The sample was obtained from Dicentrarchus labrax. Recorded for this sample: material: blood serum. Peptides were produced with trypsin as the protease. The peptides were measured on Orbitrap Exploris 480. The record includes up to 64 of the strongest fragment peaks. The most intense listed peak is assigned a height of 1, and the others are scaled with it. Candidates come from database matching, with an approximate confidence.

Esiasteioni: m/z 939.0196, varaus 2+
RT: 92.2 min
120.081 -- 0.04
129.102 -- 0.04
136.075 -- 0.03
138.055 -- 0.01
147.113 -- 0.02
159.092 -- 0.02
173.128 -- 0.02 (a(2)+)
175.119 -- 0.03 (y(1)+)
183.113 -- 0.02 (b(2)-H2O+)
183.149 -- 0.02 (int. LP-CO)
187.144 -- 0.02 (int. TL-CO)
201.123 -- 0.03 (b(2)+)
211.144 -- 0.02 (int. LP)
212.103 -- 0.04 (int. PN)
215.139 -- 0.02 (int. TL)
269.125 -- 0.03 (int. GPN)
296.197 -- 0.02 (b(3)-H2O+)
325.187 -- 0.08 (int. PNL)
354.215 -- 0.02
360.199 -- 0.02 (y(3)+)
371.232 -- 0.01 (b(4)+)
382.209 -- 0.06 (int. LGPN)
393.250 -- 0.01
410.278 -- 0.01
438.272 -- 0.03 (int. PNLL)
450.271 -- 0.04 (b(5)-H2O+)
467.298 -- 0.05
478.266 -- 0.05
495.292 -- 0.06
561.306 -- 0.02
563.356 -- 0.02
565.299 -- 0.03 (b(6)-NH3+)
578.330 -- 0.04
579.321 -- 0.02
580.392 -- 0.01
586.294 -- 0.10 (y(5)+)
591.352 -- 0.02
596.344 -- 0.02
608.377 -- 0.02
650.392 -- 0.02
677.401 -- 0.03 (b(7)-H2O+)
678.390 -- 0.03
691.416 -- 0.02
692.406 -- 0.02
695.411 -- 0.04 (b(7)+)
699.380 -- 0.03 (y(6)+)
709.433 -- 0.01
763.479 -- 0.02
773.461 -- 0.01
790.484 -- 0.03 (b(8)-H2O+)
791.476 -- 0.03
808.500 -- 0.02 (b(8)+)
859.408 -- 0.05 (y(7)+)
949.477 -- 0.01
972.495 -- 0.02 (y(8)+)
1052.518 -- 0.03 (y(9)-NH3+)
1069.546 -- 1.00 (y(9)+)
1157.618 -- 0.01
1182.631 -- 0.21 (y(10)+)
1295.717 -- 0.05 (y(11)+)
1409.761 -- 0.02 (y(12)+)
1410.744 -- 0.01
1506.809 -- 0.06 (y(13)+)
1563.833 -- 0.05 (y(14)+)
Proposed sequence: VTLGPNLLPIC[Carbamidomethyl]LPEANR
Estimated confidence: 99%
Mods: carbamidomethylation on C11
Formula: C83H141N23O24S
Precursor error: +0.3 ppm
Explained intensity: 76%
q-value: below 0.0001
Neutral mass: 1876.025 Da